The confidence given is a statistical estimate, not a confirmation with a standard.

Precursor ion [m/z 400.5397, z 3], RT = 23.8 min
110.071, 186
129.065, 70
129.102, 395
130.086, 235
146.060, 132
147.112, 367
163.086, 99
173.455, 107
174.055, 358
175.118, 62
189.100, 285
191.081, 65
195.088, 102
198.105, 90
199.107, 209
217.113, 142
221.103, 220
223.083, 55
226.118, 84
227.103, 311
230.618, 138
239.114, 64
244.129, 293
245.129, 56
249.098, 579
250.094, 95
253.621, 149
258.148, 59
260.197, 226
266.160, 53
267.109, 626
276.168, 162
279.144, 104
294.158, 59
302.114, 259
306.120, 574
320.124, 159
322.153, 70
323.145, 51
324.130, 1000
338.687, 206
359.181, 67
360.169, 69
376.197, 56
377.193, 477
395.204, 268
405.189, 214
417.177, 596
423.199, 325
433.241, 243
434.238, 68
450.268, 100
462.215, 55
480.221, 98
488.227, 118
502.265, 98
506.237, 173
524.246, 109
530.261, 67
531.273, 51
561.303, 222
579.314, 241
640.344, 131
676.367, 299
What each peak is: 110.07 H immonium, 129.10 y1-H2O, 130.09 y1-NH3, 147.11 y1, 195.09 internal-HG, 199.11 internal-TP, 227.10 internal-PE, 239.11 a2, 249.10 b2-H2O, 253.62 b5-H2O 2+, 260.20 y2, 267.11 b2, 294.16 internal-HGV, 302.11 internal-EW[+3.9949]-H2O, 306.12 b3-H2O, 320.12 internal-EW[+3.9949], 324.13 b3, 338.69 y5 2+, 395.20 a4, 405.19 b4-H2O, 417.18 internal-PEW[+3.9949], 423.20 b4, 433.24 y3-NH3, 450.27 y3, 506.24 b5-H2O, 524.25 b5, 530.26 internal-PEW[+3.9949]I, 561.30 y4-H2O, 579.31 y4, 676.37 y5
Interpretation: EHGVTPEW[+3.9949]IK, 90%
Theoretical neutral mass: 1198.5982 Da
Error: -0.8 ppm
Matched intensity: 67%
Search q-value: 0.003

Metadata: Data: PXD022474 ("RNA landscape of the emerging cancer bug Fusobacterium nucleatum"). The biological source of the sample is Fusobacterium nucleatum subsp. nucleatum ATCC 23726. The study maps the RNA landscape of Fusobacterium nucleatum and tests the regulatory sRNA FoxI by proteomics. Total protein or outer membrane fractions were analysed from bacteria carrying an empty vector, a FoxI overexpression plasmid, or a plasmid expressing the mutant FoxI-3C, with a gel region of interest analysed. Experimental condition: strain: ATCC 23726. Protease for the digest: trypsin. Data were collected with HCD fragmentation on Orbitrap Fusion.